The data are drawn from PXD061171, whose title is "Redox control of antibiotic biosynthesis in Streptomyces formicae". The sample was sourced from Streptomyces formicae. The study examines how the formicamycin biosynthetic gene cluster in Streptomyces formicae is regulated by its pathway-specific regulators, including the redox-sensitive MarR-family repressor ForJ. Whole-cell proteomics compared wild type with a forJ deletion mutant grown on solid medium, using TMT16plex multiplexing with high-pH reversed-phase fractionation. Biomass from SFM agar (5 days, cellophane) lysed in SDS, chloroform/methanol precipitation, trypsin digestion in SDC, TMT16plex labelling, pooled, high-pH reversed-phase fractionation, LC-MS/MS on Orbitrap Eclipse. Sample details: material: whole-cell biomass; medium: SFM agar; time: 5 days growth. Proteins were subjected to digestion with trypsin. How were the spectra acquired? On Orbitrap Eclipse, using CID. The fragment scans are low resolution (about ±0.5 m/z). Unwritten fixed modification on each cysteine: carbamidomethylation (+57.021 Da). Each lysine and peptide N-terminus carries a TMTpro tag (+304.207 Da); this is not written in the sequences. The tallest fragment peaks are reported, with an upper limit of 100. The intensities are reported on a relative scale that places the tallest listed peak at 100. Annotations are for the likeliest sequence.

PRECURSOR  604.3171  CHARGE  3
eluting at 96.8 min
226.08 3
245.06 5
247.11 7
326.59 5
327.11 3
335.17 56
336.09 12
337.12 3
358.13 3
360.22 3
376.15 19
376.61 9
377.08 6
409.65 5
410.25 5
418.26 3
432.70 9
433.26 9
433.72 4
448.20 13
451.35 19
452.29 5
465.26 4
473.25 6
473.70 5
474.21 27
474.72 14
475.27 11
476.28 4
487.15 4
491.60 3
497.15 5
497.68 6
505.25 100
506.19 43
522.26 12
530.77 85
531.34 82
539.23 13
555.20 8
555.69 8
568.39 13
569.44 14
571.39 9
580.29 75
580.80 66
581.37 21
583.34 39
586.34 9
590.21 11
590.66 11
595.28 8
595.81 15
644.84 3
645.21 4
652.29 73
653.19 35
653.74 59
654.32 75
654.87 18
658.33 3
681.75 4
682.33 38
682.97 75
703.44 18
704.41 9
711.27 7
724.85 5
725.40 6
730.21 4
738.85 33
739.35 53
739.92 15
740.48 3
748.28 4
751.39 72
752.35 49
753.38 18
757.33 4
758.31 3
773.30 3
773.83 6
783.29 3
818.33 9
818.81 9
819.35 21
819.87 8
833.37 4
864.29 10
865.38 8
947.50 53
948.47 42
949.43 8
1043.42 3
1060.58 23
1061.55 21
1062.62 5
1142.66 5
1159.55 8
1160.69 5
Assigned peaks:
mz,ion
335.17,y_2
448.20,y_3
505.25,y_4
652.29,y_5
751.39,y_6
376.15,y_6^2+
432.70,y_7^2+
497.15,y_8^2+
725.40,y_12^2+
590.21,b_3
703.44,b_4
947.50,b_6
474.21,b_6^2+
1060.58,b_7
530.77,b_7^2+
580.29,b_8^2+
654.32,b_9^2+
682.33,b_10^2+
739.35,b_11^2+
819.35,b_12^2+
571.39,b_8-H2O^2+
506.19,y_4 M+1
653.19,y_5 M+1
704.41,b_4 M+1
Sequences that fit:
- GIDLDEIVM[Oxidation]GLCR (0.99)
Mods: oxidation on M9
Share of listed intensity explained: 49%
Protein: protein-serine/threonine phosphatase (KY5_5165c, A0A291QFE6)
Position in protein: 77-89
Measured neutral mass: 1809.929 Da